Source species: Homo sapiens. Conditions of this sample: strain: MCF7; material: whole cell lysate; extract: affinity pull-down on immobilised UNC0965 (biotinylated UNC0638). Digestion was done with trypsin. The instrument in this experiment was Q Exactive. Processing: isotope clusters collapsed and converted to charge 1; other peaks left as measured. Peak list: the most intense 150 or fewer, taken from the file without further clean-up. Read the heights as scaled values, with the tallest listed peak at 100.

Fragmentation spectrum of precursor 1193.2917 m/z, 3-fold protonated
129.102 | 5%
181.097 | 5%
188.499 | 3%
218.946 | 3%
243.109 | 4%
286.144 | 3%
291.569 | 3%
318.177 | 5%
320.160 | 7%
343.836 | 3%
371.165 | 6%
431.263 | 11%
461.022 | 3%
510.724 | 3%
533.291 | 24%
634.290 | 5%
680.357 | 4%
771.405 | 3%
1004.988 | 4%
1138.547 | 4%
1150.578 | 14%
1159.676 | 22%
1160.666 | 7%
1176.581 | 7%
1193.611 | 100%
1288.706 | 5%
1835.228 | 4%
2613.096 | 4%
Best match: NQQLKEPEAAGPVGTEPTVETLEPLGVLFPSTTK
Posterior probability: 60%
Runners-up: something unlisted - 40%
Neutral mass: 3576.853 Da
Fragment assignments:
533.291 y(5)
1159.676 y(11)
371.165 b(3)
1288.706 y(12)
129.102 y(1)-H2O
243.109 b(2)
680.357 y(6)